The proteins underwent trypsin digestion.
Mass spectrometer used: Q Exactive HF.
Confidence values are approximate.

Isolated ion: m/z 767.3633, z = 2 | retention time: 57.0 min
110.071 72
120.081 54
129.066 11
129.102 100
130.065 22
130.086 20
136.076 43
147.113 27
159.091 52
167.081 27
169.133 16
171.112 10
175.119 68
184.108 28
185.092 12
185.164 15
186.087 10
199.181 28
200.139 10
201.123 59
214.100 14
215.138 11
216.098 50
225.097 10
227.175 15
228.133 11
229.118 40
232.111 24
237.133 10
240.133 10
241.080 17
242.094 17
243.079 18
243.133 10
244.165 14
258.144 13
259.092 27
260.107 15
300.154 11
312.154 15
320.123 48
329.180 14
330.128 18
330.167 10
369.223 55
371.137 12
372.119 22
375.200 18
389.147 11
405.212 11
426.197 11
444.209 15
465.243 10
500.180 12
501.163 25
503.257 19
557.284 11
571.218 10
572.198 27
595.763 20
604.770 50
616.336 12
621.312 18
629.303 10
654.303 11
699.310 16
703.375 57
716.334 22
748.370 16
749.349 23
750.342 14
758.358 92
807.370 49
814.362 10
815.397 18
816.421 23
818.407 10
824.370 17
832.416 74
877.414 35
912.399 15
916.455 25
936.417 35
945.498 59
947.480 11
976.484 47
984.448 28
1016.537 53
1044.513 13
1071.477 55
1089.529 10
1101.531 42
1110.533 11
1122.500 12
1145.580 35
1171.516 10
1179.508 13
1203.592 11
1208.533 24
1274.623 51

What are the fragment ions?
175.119 y1 | 375.200 y3 | 503.257 y4 | 616.336 y5 | 703.375 y6 | 832.416 y7 | 945.498 y8 | 1016.537 y9 | 1145.580 y10 | 1274.623 y11 | 260.107 b2 | 389.147 b3 | 629.303 y11-NH3(2+) | 242.094 b2-H2O | 243.079 b2-NH3 | 371.137 b3-H2O | 372.119 b3-NH3 | 500.180 b4-H2O | 501.163 b4-NH3 | 571.218 b5-H2O | 572.198 b5-NH3 | 232.111 a2 | 758.358 precursor-H2O(2+) | 312.154 internal-LES-H2O | 329.180 internal-SLQ | 330.128 internal-EEA | 330.167 internal-LES

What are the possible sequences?
QMEEALESLQAER
Estimated probability: 99%
Competing matches: none